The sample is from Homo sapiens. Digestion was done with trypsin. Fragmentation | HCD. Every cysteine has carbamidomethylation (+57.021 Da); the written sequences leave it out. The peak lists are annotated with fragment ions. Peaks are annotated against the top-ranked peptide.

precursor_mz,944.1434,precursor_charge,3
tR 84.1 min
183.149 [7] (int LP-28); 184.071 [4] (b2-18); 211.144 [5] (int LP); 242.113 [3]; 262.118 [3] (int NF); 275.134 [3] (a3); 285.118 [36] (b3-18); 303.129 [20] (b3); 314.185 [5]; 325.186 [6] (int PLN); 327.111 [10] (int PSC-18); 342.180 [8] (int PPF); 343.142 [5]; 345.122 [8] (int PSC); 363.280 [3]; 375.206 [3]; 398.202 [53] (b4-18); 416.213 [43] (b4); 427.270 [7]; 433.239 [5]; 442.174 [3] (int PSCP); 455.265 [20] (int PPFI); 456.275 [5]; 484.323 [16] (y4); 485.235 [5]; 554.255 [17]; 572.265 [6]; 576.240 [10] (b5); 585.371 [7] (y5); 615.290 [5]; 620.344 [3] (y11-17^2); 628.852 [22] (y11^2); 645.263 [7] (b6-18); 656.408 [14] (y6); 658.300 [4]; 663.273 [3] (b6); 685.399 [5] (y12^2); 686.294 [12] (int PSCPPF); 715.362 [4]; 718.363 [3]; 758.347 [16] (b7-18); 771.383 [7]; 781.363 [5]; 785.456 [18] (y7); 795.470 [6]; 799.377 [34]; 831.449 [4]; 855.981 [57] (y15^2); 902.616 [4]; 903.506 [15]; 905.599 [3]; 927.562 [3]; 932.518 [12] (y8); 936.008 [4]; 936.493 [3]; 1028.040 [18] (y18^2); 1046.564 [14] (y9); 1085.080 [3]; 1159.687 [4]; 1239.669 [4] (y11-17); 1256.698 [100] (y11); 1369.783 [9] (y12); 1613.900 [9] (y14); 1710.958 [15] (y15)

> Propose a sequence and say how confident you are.
(carb)-SATLCSLPSCPPFIPLNFEATPIVR
Match confidence: 99%

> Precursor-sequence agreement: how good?
The expected m/z is 944.1471, making the error -3.9 ppm.

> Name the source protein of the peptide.
Elongation factor-like GTPase 1 (EFL1, Q7Z2Z2), residues 595 to 619.

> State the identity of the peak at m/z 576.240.
Assignment for m/z 576.240: b5, i.e. the first 5 residues (SATLC), charge 1+.

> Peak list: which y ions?
y4, y5, y6, y7, y8, y9, y11, y12, y14, y15 and y18.